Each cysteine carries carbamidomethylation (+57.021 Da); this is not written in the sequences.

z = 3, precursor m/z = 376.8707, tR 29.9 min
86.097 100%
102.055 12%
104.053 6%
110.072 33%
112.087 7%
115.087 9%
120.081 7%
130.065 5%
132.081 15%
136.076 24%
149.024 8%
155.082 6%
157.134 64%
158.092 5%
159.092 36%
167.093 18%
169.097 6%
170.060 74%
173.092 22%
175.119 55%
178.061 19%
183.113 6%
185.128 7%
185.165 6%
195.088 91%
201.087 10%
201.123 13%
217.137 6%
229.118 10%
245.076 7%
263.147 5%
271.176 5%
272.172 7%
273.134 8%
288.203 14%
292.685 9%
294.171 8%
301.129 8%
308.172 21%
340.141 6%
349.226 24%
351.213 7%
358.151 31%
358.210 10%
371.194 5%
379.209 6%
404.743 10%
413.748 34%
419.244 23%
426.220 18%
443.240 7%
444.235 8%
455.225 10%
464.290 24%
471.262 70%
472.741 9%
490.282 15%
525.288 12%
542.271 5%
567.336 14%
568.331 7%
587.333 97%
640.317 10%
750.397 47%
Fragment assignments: imm. L/I (86.097) | imm. M (104.053) | imm. H (110.072) | imm. R-NH3 (112.087) | imm. Y (136.076) | a2 (157.134) | y1-NH3 (158.092) | internal GH-CO (167.093) | internal PA (169.097) | y1 (175.119) | b2 (185.128) | internal GH (195.088) | y2-NH3 (271.176) | internal HY-CO (273.134) | y2 (288.203) | y5++ (294.171) | internal HY (301.129) | internal LGH (308.172) | a4 (351.213) | internal GHY (358.151) | parent-NH3+++ (371.194) | b4 (379.209) | y3 (419.244) | y7++ (444.235) | y8++ (472.741) | y4 (490.282) | b5 (542.271) | y5 (587.333) | y6 (750.397)
Likeliest peptide: ALGHYPAMIR
P(correct): 99%
PTMs: none
Chemical formula: C51H81N15O12S
Theoretical neutral mass: 1127.5910 Da
Bonds covered: 8 of 9
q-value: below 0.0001
Source protein: Electron transfer oxidoreductase (FRAAL1031, Q0RRW9)
Residues: 357-366
Protein's organism: Frankia alni
Precursor neutral mass: 1127.590 Da
Order taken from the database: A1-L2

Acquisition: The sample comes from Frankia alni ACN14a. Sample conditions: strain: ACN14a. Digestion protease: trypsin. For these measurements the instrument was Q Exactive.